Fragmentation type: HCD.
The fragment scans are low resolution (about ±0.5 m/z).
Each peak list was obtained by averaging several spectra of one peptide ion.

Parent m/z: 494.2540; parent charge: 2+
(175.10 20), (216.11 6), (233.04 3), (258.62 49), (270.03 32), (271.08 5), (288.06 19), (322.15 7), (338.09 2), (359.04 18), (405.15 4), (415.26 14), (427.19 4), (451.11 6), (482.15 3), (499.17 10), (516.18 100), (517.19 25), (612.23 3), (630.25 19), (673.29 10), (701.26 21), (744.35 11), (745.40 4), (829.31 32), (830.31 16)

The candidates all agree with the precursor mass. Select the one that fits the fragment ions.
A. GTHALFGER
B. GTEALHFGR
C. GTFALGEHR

Candidate B, GTEALHFGR.

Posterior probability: 0.99
Explained peaks:
ion	m/z
y1	175.10
y4	516.18
y4^2+	258.62
y7	829.31
y7^2+	415.26
b3	288.06
b4	359.04
y4-NH3	499.17
y5-NH3	612.23
b3-H2O	270.03
y4 M+1	517.19
y7 M+1	830.31